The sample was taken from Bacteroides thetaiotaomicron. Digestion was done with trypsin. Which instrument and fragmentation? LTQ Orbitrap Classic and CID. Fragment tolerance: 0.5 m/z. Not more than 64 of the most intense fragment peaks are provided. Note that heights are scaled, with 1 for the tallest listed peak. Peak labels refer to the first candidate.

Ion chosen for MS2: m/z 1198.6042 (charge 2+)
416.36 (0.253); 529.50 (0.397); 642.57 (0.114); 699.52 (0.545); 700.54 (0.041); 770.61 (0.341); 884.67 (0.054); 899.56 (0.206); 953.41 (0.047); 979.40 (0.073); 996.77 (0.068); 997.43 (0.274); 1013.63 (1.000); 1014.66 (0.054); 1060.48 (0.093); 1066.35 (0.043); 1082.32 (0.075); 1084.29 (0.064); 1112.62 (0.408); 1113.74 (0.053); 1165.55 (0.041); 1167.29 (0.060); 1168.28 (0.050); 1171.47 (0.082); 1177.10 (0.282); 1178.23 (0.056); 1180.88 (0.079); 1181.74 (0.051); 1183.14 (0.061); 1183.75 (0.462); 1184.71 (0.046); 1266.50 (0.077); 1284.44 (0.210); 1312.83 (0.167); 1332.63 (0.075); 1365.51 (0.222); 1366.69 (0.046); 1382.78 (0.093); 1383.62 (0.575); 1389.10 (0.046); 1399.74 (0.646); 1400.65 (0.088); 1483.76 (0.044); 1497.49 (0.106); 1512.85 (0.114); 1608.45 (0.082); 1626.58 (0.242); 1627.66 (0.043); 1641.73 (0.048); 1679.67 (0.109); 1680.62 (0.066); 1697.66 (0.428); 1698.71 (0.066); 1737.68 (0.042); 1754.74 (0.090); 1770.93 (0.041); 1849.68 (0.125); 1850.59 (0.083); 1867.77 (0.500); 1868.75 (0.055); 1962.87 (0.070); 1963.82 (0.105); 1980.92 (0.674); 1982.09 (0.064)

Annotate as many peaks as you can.
- 1013.63: y10
- 1980.92: b18
- 1399.74: y14
- 1383.62: b12
- 699.52: y7
- 1867.77: b17
- 1183.75: y12
- 1697.66: b15
- 1112.62: y11
- 529.50: y5
- 770.61: y8
- 997.43: b8
- 416.36: y4
- 1626.58: b14
- 1365.51: b12-H2O
- 1284.44: b11
- 899.56: y9
- 1312.83: y13
- 1849.68: b17-H2O
- 642.57: y6
- 1512.85: y15
- 1679.67: b15-H2O
- 1497.49: b13
- 1963.82: b18-NH3
- 1060.48: y20++
- 1382.78: y14-NH3
- 1754.74: b16
- 1400.65: y14 isotope
- 1850.59: b17-H2O isotope
- 1266.50: b11-H2O
- 979.40: b8-H2O
- 1962.87: b18-H2O
- 1698.71: b15 isotope
- 1084.29: b9
- 1982.09: b18 isotope
- 1868.75: b17 isotope
- 1014.66: y10 isotope
- 1113.74: y11 isotope
- 1641.73: y16
- 1184.71: y12 isotope
- 1366.69: b12-H2O isotope
- 1627.66: b14 isotope
- 1066.35: b9-H2O
- 1737.68: b16-NH3
- 1770.93: y17
- 1165.55: y12-H2O

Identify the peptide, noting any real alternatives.
YIFSDEEISEAVNEAGLIIGAR [almost certain, 99%]

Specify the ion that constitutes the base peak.
m/z 1013.63 is assigned as y10, that is, the last 10 residues (NEAGLIIGAR), charge 1+.

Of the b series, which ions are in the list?
b8, b9, b11, b12, b13, b14, b15, b16, b17 and b18.